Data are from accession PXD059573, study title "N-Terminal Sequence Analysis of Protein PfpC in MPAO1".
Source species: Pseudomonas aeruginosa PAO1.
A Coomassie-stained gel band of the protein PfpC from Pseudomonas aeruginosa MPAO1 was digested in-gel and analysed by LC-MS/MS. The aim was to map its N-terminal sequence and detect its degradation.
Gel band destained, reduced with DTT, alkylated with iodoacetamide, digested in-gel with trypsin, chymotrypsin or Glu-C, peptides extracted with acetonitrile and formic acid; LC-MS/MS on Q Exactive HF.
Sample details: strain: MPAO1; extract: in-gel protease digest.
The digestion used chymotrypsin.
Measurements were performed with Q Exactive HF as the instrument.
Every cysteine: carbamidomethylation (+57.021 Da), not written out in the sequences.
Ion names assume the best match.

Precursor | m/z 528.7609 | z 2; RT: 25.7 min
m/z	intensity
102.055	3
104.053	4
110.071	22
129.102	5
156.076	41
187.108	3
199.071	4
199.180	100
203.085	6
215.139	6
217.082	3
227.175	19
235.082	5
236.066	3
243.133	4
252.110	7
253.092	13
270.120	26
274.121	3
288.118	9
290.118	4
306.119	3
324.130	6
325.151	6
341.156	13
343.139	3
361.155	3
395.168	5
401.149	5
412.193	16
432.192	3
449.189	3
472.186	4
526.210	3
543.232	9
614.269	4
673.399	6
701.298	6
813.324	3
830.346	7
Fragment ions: y1 +H 156.08 | y2 +N 270.12 | y3 +A 341.16 | y4 +A 412.19 | y5 +M 543.23 | y6 +A 614.27 | y7 +S 701.30 | y8 +E 830.35 | b2 +LI 227.18 | y2-H2O 252.11 | y2-NH3 253.09 | y3-NH3 324.13 | y4-NH3 395.17 | y5-NH3 526.21 | y8-NH3 813.32 | a2 199.18 | ES-H2O internal 199.07 | AM internal 203.09 | IE-CO internal 215.14 | ES internal 217.08 | IE internal 243.13 | AMA internal 274.12 | ESA internal 288.12 | SAM internal 290.12 | SAMA internal 361.16 | imm E 102.06 | imm M 104.05 | imm H 110.07
Best match: LIESAMAANH, almost certain, 99%
Mods: none; Formula: C44H73N13O15S; Calculated monoisotopic mass: 1055.5070 Da; Precursor mass error: +0.3 ppm; Share of listed intensity explained: 88%; Bond coverage: 8 of 9; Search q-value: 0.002; Protein match: Putative 2C-like protein phosphatase (PA4673.14, C6JW52); Measured neutral mass: 1055.507 Da; Peptide ends: one end was not made by the enzyme